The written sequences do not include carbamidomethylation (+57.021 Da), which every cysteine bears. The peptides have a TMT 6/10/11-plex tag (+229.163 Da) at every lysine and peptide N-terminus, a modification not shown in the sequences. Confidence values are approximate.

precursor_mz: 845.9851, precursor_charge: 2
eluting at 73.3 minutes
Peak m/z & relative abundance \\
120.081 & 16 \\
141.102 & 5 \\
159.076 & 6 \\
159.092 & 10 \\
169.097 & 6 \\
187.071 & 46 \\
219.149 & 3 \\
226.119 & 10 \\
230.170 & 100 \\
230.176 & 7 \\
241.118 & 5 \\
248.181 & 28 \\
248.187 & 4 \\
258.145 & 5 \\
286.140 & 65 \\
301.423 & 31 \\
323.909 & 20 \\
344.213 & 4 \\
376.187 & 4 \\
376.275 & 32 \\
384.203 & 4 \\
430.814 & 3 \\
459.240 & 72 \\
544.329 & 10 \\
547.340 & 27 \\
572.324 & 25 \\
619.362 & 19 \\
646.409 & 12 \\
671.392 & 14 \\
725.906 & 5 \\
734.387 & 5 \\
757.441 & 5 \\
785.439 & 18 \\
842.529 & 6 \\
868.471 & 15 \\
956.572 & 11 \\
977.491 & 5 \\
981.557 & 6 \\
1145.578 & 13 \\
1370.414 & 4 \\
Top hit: NDIVNM[Oxidation]LVGNK
Confidence: confident
Elemental formula: C67[13C]8H129N17[15N]2O22S
Error: +4.0 ppm
Share of listed intensity explained: 52%
Backbone bonds with an ion: 8 of 10
Source protein: Ras-related protein Rab-18 (Rab18, P35293)
Species: Mus musculus
Neutral mass: 1689.956 Da
Fragment annotation: 230.170 tag ion, 459.240 b2, 376.275 y1, 547.340 y3, 572.324 b3, 785.439 b5, 868.471 b6-CH4SO, 671.392 b4, 646.409 y4, 956.572 y7-CH4SO, 544.329 a3, 981.557 b7-CH4SO, 842.529 y6-CH4SO, 757.441 a5, 344.213 b1

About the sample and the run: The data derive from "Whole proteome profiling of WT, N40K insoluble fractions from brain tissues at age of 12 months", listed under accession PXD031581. The analysed material came from Mus musculus. Experimental condition: run type: fraction series; material: hippocampus; time: 12 months of age; extract: RIPA-insoluble fraction (8 M urea, 2% SDS); tmt mix: wild type and N40K transgenic; fraction: 34. The sample was digested using trypsin. How were the spectra acquired? On Q Exactive HF, using HCD.